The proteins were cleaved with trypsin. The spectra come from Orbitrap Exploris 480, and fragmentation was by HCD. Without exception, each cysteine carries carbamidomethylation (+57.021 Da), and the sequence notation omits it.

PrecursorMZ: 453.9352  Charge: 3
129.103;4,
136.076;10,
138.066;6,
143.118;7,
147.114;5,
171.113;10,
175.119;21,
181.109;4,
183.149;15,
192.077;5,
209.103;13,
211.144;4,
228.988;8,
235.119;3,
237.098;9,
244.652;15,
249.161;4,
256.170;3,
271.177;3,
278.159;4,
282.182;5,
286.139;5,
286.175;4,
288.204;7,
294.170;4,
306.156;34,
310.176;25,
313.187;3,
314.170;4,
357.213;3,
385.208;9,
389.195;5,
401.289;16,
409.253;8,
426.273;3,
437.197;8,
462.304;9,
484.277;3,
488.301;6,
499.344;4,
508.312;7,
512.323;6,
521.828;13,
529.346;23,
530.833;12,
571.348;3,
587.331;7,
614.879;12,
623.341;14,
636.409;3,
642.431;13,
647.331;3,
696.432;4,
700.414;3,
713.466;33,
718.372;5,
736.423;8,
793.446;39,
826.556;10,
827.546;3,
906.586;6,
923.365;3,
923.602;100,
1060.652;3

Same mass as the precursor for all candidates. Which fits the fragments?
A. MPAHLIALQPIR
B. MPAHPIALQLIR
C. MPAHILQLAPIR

The answer is B. Matching the b and y ions to the spectrum gives 8 for A, 15 for B and 8 for C.

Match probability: 99%
Identified fragments: 175.119 [y1], 181.109 [AH-CO internal], 183.149 [PI-CO internal], 209.103 [AH internal], 211.144 [PI internal], 235.119 [HP internal], 271.177 [y2-NH3], 282.182 [PIA internal], 288.204 [y2], 306.156 [PAH internal], 313.187 [ALQ internal], 401.289 [y3], 426.273 [IALQ internal], 437.197 [b4], 462.304 [y8++], 512.323 [y4-NH3], 529.346 [y4], 530.833 [y9++], 587.331 [PAHPIA internal], 614.879 [y11++], 636.409 [PIALQL internal], 642.431 [y5], 647.331 [b6], 713.466 [y6], 718.372 [b7], 826.556 [y7], 906.586 [y8-NH3], 923.602 [y8], 1060.652 [y9]
Apparently also in the isolation window: LGIDVVYK, charge 2, m/z 453.77; its peaks: 147.114 [y1], 171.113 [b2], 310.176 [y2], 508.312 [y4], 623.341 [y5], 736.423 [y6], 793.446 [y7]